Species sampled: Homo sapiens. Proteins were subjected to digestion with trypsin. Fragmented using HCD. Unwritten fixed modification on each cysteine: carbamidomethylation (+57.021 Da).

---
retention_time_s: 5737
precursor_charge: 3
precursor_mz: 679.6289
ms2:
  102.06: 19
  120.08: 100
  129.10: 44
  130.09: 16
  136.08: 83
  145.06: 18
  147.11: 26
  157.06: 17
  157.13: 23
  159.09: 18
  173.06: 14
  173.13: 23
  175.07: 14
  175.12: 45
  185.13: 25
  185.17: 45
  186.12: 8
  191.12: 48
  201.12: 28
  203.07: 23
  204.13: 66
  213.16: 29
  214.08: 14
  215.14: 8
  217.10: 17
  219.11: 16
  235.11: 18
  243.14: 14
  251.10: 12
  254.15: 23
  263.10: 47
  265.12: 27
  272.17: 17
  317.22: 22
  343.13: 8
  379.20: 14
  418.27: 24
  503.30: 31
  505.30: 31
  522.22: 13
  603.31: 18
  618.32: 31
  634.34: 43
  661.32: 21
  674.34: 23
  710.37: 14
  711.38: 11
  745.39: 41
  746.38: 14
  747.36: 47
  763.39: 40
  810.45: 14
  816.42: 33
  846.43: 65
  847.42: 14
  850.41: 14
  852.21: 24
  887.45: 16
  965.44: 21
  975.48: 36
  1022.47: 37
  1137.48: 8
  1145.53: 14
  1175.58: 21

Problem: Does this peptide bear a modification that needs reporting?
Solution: Yes, the peptide carries deamidation on N12.

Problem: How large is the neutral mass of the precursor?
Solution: Subtract 1.00728 from the m/z and multiply the result by 3: 2035.865 Da.

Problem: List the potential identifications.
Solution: FDYSGVGSSDGN[Deamidated]SEESTLGK
Match probability: 0.99

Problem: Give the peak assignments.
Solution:
mz,ion
102.06,Imm-E
120.08,Imm-F
129.10,y1-H2O
130.09,y1-NH3
136.08,Imm-Y
147.11,y1
186.12,y2-H2O
201.12,y4-NH3^2
204.13,y2
235.11,a2
263.10,b2
317.22,y3
418.27,y4
505.30,y5
634.34,y6
763.39,y7
850.41,y8
965.44,y9
1022.47,y10

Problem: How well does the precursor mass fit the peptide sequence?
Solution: The expected m/z is 679.6238, making the error +7.6 ppm.

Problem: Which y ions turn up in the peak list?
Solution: y1, y2, y3, y4, y5, y6, y7, y8, y9 and y10.

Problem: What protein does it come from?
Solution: Palmitoyl-protein thioesterase ABHD10, mitochondrial (ABHD10, Q9NUJ1), residues 110 to 129.